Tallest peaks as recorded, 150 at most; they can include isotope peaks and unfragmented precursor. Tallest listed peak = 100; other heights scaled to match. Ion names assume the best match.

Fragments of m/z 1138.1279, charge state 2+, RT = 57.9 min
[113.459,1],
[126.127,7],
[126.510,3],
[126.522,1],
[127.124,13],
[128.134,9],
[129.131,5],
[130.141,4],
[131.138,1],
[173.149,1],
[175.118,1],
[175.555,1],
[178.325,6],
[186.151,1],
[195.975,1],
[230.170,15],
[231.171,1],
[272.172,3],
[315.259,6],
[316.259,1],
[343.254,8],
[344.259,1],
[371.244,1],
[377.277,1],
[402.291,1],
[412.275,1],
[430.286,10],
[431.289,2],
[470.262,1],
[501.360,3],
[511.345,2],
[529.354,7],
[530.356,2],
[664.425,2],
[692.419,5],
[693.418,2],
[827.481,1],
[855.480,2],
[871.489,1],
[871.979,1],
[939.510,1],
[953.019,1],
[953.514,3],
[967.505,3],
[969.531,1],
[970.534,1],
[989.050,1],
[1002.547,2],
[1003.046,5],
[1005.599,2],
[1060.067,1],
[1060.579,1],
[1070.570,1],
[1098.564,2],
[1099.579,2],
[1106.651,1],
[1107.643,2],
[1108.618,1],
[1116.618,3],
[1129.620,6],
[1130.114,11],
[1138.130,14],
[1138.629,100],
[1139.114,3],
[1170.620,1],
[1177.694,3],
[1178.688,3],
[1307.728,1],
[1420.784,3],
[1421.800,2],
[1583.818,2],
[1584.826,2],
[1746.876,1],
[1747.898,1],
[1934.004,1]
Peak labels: y1 175.12; y2 272.17; y3 371.24; y7 1005.60; y8 1106.65; y9 1177.69; y11 1420.78; y12 1583.82; y13 1746.88; b1 343.25; b2 430.29; b3 529.35; b4 692.42; b5 855.48; b6 969.53; b7 1098.56; b12^2 871.49; b13^2 953.02; b14^2 1002.55; b2-H2O 412.28; b3-H2O 511.35; a1 315.26; a2 402.29; a3 501.36; a4 664.43; a7 1070.57; parent-NH3^2 1129.62; parent^2 1138.13; whole tag 230.17; reporter ion 126.13; reporter ion 127.12; reporter ion 128.13; reporter ion 129.13; reporter ion 130.14; reporter ion 131.14; whole tag isotope 231.17; b1 isotope 344.26; b2 isotope 431.29; b3 isotope 530.36; b4 isotope 693.42; b6 isotope 970.53; parent-NH3^2 isotope 1130.11; y9 isotope 1178.69; y11 isotope 1421.80; y12 isotope 1584.83
Sequence: [TMT6plex]-ISVYYNEATGGK[TMT6plex]YVPR (0.99)
Calculated mass: 2274.2414 Da; Precursor error: -0.1 ppm; Precursor neutral mass: 2274.241 Da; Residues the ladder does not order: G10-K12

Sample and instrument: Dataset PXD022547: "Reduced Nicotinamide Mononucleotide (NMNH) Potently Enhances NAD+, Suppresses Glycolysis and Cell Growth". Sampled organism(s): Homo sapiens. Recorded for this sample: material: cultured cells. Peptides were produced with trypsin as the protease. Fragmentation: HCD; instrument: Orbitrap Fusion Lumos.